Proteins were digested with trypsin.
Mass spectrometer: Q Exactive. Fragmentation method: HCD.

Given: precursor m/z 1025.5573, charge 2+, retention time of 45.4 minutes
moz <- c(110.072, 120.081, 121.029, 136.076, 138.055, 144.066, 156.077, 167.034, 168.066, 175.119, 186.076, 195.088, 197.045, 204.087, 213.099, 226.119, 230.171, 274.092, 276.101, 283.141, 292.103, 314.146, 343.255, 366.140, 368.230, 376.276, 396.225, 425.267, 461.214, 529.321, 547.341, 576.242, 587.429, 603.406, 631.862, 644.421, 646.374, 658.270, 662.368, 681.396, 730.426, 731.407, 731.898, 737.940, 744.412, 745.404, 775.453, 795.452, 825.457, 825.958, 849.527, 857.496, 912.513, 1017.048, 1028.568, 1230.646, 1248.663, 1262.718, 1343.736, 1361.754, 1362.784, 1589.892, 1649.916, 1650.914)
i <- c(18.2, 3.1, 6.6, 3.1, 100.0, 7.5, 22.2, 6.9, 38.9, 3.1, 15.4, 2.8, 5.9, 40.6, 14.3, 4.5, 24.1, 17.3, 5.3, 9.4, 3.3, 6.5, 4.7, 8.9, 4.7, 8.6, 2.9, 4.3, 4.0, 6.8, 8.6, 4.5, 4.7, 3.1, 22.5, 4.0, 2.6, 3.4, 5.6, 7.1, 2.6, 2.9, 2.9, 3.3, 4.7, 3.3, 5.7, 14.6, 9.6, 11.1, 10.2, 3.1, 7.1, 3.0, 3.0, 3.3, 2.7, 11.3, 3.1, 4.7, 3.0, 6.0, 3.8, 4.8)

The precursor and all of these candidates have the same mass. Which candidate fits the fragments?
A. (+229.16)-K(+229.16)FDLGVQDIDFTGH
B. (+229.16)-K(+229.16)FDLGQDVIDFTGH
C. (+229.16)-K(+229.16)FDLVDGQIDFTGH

Pick B, (+229.16)-K(+229.16)FDLGQDVIDFTGH. Number of matched b and y ions: 11 for A, 13 for B and 11 for C.

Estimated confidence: 99%
Peak identities: 110.072: immonium H, 120.081: immonium F, 156.077: y1, 195.088: y2-H2O, 213.099: y2, 230.171: tag ion, 314.146: y3, 461.214: y4, 576.242: y5, 587.429: b1, 631.862: b7++, 681.396: b8++, 737.940: b9++, 795.452: b10++, 849.527: b3, 1017.048: precursor-NH3++, 1262.718: b7, 1589.892: b10